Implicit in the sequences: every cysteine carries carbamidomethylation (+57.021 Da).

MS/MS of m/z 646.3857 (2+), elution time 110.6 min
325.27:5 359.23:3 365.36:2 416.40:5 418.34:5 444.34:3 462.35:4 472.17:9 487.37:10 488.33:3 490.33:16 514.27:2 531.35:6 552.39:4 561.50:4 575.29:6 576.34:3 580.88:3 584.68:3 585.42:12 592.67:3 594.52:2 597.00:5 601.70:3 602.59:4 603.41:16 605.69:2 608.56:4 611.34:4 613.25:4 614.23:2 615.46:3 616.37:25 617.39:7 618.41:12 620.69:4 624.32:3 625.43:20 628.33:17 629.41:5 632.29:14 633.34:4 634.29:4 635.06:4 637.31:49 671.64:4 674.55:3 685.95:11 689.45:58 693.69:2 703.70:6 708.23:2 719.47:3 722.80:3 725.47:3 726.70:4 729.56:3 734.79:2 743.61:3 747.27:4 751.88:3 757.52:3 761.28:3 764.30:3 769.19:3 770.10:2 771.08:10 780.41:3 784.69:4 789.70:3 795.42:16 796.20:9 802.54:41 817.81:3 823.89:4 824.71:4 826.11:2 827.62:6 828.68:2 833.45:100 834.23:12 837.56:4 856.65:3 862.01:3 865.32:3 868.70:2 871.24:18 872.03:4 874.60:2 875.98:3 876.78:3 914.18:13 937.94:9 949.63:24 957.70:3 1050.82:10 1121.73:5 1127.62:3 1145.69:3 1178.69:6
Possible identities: {"IGATFIGTLTGLK": 0.50, "LGATFIGTLTGLK": 0.50}
The sequence fits with Ile and with Leu.
Matched peaks (best match): 325.27 -> b4-H2O | 418.34 -> y4 | 462.35 -> a5 | 472.17 -> b5-H2O | 490.33 -> b5 | 531.35 -> y5 | 585.42 -> b6-H2O | 603.41 -> b6 | 615.46 -> y6-NH3 | 637.31 -> precursor-H2O 2+ | 689.45 -> y7 | 802.54 -> y8 | 874.60 -> b9 | 949.63 -> y9 | 1050.82 -> y10 | 1121.73 -> y11 | 1145.69 -> b12 | 1178.69 -> y12

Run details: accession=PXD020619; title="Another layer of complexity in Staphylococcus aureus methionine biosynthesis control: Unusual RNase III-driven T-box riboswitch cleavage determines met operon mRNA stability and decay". organism=Staphylococcus aureus subsp. aureus str. Newman. Proteins were subjected to digestion with trypsin. The spectra were recorded with CID fragmentation. Expect fragment mass errors of up to 0.5 m/z.